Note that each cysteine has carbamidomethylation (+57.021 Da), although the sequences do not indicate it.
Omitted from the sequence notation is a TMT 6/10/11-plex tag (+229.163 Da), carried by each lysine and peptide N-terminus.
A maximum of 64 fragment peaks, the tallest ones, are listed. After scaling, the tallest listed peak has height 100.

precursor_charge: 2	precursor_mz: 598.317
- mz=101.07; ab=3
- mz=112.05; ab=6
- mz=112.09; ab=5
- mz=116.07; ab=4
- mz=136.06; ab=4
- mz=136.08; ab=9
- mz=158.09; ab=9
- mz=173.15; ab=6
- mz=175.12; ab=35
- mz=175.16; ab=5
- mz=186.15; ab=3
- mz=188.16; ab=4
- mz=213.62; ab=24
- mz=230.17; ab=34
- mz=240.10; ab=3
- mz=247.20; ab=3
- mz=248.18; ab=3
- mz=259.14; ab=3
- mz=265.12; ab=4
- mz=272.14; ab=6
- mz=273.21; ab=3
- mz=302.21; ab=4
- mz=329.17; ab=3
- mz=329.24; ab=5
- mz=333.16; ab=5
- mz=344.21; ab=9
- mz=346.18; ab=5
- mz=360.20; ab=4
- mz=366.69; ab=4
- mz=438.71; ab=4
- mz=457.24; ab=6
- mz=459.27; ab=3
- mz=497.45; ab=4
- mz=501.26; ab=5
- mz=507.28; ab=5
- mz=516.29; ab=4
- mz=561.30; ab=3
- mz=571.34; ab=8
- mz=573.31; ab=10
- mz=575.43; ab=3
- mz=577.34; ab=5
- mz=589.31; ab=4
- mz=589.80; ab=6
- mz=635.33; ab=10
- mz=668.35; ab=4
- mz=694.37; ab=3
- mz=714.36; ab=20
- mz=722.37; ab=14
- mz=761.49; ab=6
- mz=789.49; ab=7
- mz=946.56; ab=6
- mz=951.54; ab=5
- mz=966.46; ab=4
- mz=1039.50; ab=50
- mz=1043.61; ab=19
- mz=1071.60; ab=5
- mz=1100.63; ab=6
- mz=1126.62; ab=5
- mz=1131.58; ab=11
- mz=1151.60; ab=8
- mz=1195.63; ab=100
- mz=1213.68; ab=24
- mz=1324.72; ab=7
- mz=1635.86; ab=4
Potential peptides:
1) NYQSPTTR | 0.95
Chemical formula: C48[13C]4H83N14[15N]O17
Theoretical neutral mass: 1194.6196 Da
Matched intensity: 43%
Bonds covered: 5 of 7
Protein's organism: Homo sapiens
Neutral mass: 1194.619 Da
Order not fixed by the main ion series: P5-T7
Marked peaks:
175.12 y1
561.30 y5
344.21 b1
507.28 b2
635.33 b3
722.37 b4
158.09 y1-NH3
259.14 y2-NH3
457.24 y4-NH3
694.37 a4
589.31 precursor-H2O++
589.80 precursor-NH3++
1195.63 precursor
101.07 Imm-Q
112.09 Imm-R-NH3
136.08 Imm-Y
230.17 tag ion

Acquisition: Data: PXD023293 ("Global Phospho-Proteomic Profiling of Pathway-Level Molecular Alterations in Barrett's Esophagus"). The material is from Homo sapiens. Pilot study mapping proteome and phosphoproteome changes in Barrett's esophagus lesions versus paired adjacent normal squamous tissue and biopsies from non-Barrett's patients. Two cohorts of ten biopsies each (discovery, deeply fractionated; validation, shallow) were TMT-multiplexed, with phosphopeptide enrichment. The protease here was trypsin. Source instrument: Q Exactive HF-X. The peak lists were processed by MaxQuant, which moves fragments of known charge to their 1+ m/z.